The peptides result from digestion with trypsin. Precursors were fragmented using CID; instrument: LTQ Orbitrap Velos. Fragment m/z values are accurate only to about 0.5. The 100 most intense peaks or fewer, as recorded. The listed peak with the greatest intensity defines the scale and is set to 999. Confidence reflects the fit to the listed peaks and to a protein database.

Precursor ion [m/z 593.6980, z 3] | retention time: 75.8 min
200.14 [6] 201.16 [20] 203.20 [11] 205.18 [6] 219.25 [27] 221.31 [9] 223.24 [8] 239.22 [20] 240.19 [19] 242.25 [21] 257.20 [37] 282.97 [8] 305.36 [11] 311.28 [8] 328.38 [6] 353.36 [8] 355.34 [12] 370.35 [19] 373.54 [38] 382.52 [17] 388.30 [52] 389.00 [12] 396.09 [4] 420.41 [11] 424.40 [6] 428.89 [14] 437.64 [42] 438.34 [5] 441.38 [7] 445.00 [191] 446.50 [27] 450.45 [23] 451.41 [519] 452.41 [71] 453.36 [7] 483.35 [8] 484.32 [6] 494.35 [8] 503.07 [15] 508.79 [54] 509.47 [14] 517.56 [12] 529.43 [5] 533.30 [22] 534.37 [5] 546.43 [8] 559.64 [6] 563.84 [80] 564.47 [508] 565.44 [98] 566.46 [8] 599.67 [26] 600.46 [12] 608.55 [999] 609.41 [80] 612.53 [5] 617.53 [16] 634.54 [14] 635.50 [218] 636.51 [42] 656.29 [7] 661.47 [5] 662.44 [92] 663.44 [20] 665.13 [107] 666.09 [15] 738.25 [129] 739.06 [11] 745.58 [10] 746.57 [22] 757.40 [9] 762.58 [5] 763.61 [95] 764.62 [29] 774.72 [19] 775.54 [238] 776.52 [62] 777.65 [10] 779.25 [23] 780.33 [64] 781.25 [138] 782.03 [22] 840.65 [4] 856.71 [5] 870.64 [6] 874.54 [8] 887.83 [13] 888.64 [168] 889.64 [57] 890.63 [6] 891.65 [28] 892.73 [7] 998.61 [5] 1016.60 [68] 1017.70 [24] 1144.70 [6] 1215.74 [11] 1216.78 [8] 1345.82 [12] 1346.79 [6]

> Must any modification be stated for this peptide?
Yes (an iTRAQ 8-plex tag on the N-terminus and an iTRAQ 8-plex tag on K10).

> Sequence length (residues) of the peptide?
10 amino acid residues.

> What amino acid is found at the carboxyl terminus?
That is lysine (K).

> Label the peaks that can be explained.
y_1 (451.41), y_2 (564.47), y_3 (635.50), y_4 (763.61), y_5 (891.65), y_5++ (446.50), b_2 (533.30), b_3 (662.44), b_4 (775.54), b_4++ (388.30), b_5 (888.64), b_5++ (445.00), b_6 (1016.60), b_6++ (508.79), b_8++ (608.55), b_9++ (665.13), y_4-NH3 (746.57), b_7-H2O++ (563.84), y_1 isotope (452.41), b_2 isotope (534.37), y_2 isotope (565.44), y_3 isotope (636.51), b_3 isotope (663.44), y_4 isotope (764.62), b_4 isotope (776.52), b_5 isotope (889.64), y_5 isotope (892.73), b_6 isotope (1017.70)

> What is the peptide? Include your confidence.
[iTRAQ8plex]-DLELLQQALK[iTRAQ8plex]
Certainty: firm, 99%
Alternative assignments: none

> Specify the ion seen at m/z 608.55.
At m/z 608.55 the ion is b_8++, which denotes the first 8 residues (DLELLQQA), charge 2+.

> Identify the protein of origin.
hyaluronoglucosaminidase (Cemip2, A0A0G2JZA7, Rattus norvegicus), residues 1372 to 1381.